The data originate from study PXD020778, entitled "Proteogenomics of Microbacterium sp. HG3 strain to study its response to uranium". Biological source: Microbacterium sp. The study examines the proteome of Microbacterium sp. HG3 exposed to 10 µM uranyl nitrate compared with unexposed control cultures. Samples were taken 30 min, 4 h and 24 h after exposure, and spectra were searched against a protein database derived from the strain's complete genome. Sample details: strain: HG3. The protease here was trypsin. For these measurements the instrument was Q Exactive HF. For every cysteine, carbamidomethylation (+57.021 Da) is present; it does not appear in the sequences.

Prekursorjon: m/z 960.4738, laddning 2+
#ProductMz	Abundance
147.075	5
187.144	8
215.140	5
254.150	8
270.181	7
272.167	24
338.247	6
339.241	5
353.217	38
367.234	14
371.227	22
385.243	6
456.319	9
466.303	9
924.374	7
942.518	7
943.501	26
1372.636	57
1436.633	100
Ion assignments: 924.374 y7, 1436.633 y13, 270.181 b3, 371.227 b4, 1372.636 y13-CH4SO, 353.217 b4-H2O, 466.303 b5-H2O, 187.144 int IT-CO, 215.140 int IT, 385.243 int GITL
Candidate peptides: {"VGITLPSGSALSEEQM(ox)ER": "60%"}
Precursor neutral mass: 1918.933 Da